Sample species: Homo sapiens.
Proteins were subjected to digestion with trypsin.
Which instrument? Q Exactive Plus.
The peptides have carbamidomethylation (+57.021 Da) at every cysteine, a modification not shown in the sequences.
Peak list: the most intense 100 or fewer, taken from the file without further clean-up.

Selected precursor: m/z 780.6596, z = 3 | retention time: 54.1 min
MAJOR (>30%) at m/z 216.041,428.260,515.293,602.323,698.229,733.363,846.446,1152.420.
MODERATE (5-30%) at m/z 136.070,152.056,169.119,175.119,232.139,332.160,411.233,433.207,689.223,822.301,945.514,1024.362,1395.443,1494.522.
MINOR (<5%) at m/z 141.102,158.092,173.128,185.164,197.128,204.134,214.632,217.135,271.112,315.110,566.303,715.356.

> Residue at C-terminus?
Arginine [R].

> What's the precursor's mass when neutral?
Computed: 2338.957 Da. Method: (m/z − 1.00728) × 3.

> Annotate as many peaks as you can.
  175.119 y1 +R
  232.139 y2 +G
  428.260 y4 +PV
  214.632 y4++
  515.293 y5 +S
  602.323 y6 +S
  733.363 y7 +M
  846.446 y8 +L
  945.514 y9 +V
  332.160 b3 +APY
  433.207 b4 +T
  822.301 b8
  1024.362 b10 +SD
  1152.420 b11 +Q
  1395.443 b12 +Y(ph)
  1494.522 b13 +V
  158.092 y1-NH3
  411.233 y4-NH3
  715.356 y7-H2O
  141.102 a2
  197.128 internal-PV
  216.041 immonium Y(ph)

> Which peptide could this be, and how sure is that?
1. APYTCGGDSDQY(ph)VLMSSPVGR, 98%

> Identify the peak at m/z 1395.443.
m/z 1395.443, ion b12, the first 12 residues (APYTCGGDSDQY), charge 1+.

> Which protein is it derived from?
Insulin receptor substrate 2 (IRS2, Q9Y4H2), residues 812 to 832.

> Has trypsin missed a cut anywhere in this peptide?
No, none.